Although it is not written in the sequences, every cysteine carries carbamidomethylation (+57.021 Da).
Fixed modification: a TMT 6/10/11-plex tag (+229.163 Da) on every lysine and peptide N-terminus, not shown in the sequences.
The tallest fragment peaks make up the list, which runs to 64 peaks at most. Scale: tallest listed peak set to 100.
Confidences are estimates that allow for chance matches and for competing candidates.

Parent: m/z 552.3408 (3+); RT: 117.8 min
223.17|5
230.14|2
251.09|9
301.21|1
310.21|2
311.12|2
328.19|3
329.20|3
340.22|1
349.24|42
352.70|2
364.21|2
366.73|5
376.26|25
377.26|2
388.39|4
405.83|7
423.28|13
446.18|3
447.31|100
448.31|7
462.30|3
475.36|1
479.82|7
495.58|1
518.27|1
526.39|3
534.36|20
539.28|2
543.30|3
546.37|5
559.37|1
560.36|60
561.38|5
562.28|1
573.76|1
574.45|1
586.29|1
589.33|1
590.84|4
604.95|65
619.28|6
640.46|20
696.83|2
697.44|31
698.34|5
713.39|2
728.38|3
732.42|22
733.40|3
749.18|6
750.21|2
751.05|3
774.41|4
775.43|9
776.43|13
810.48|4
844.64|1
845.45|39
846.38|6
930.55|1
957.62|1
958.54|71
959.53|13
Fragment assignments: 349.24 (y4++) | 366.73 (b5++) | 376.26 (y1) | 377.26 (y1 isotope) | 405.83 (y5++) | 423.28 (b6++) | 447.31 (y2) | 448.31 (y2 isotope) | 462.30 (y6++) | 479.82 (b7++) | 534.36 (a3) | 543.30 (y3-NH3) | 560.36 (y3) | 561.38 (y3 isotope) | 604.95 (b9++) | 619.28 (b4) | 640.46 (b10++) | 697.44 (y4) | 698.34 (y4 isotope) | 732.42 (b5) | 733.40 (b5 isotope) | 810.48 (y5) | 845.45 (b6) | 846.38 (b6 isotope) | 958.54 (b7) | 959.53 (b7 isotope)
Call: CATGILIHLAK (firm, 99%)
Modified residues: only the fixed ones
Molecular formula: C69[13C]8H133N17[15N]2O18S
Error: -0.0 ppm
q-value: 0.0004
Stretches of unproven order: C1-G4

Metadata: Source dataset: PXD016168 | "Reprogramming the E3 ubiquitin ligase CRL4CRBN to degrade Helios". Organism of origin: Homo sapiens. Sample details: run type: fraction series; strain: Jurkat; material: cells; health: T-cell acute lymphoblastic leukemia cell line; time: 4 hours; tmt channels: vehicle (DMSO) x3, ALV1 1 µM, ALV2 1 µM; fraction: 2. Digestion protease: trypsin. How were the spectra acquired? On Orbitrap Fusion Lumos, using CID. The fragment scans are low resolution (about ±0.5 m/z).